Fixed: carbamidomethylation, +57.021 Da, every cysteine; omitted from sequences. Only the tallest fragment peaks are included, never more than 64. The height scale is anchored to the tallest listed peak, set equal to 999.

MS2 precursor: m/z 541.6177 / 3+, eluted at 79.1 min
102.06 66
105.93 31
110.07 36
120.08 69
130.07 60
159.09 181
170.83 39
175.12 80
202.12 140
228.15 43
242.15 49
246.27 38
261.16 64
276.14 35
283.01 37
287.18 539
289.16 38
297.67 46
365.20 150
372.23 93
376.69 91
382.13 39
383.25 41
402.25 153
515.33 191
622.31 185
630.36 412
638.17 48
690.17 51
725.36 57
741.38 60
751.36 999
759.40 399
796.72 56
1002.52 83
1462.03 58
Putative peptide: ARHWAEIEDLLNR
Match probability: 99%
Close rivals: nothing close
Modified residues: none; Molecular formula: C71H111N23O21; Precursor mass error: -0.7 ppm; Bond coverage: 11 of 12; Protein match: Dynein heavy chain at 16F (Dhc16F, Q9VWZ3); Location: 914-926; Species: Drosophila melanogaster; Stretches of unproven order: A1-R2
Assigned peaks:
102.06,imm. E
110.07,imm. H
159.09,imm. W
175.12,y1
228.15,b2
276.14,b4 2+
289.16,y2
365.20,b3
402.25,y3
515.33,y4
622.31,b5
630.36,y5
741.38,y6-H2O
751.36,b6
759.40,y6

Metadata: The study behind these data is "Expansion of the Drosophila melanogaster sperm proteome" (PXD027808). organism=Drosophila melanogaster. Digestion protease: trypsin. Instrument for these spectra: Q Exactive.